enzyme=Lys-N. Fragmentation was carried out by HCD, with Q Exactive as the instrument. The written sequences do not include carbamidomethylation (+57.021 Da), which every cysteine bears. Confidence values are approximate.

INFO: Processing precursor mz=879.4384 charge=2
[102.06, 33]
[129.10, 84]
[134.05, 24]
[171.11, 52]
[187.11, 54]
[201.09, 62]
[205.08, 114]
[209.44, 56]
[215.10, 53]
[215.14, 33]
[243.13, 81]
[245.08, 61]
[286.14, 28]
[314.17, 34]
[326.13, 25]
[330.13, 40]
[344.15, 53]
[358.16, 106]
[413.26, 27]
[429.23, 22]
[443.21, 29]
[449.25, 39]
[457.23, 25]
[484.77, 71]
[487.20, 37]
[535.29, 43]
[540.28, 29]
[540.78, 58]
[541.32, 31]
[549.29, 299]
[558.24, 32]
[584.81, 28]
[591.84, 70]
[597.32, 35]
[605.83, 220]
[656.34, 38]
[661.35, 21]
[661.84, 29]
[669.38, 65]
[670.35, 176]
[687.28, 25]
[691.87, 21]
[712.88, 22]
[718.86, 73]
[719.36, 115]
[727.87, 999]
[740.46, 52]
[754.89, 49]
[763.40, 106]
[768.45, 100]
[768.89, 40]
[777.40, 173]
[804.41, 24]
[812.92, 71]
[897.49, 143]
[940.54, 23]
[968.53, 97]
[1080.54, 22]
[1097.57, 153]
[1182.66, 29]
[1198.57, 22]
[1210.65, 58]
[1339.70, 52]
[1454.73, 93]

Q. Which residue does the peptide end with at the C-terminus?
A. Aspartate, D.

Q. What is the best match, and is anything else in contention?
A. KQRQQVEAELEDVAD
Reliability: confident

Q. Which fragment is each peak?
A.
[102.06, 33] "immonium E"
[129.10, 84] "?"
[134.05, 24] "y1"
[171.11, 52] "int VA"
[187.11, 54] "int DV-CO"
[201.09, 62] "int EA"
[205.08, 114] "y2"
[209.44, 56] "?"
[215.10, 53] "int DV"
[215.14, 33] "int EL-CO"
[243.13, 81] "int EL"
[245.08, 61] "int ED"
[286.14, 28] "y3-H2O"
[314.17, 34] "int AEL"
[326.13, 25] "int EDV-H2O"
[330.13, 40] "int EAE"
[344.15, 53] "int EDV"
[358.16, 106] "int LED"
[413.26, 27] "b3"
[429.23, 22] "?"
[443.21, 29] "int EAEL"
[449.25, 39] "b7^2"
[457.23, 25] "int LEDV"
[484.77, 71] "b8^2"
[487.20, 37] "int ELED"
[535.29, 43] "?"
[540.28, 29] "b9-H2O^2"
[540.78, 58] "b9-NH3^2"
[541.32, 31] "b4"
[549.29, 299] "b9^2"
[558.24, 32] "?"
[584.81, 28] "?"
[591.84, 70] "?"
[597.32, 35] "b10-NH3^2"
[605.83, 220] "b10^2"
[656.34, 38] "?"
[661.35, 21] "?"
[661.84, 29] "b11-NH3^2"
[669.38, 65] "b5"
[670.35, 176] "b11^2"
[687.28, 25] "?"
[691.87, 21] "?"
[712.88, 22] "?"
[718.86, 73] "b12-H2O^2"
[719.36, 115] "b12-NH3^2"
[727.87, 999] "b12^2"
[740.46, 52] "a6"
[754.89, 49] "?"
[763.40, 106] "?"
[768.45, 100] "b6"
[768.89, 40] "b13-NH3^2"
[777.40, 173] "b13^2"
[804.41, 24] "b14-NH3^2"
[812.92, 71] "b14^2"
[897.49, 143] "b7"
[940.54, 23] "a8"
[968.53, 97] "b8"
[1080.54, 22] "b9-NH3"
[1097.57, 153] "b9"
[1182.66, 29] "a10"
[1198.57, 22] "?"
[1210.65, 58] "b10"
[1339.70, 52] "b11"
[1454.73, 93] "b12"

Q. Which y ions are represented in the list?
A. y1 and y2.

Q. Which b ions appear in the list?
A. b3, b4, b5, b6, b7, b8, b9, b10, b11, b12, b13 and b14.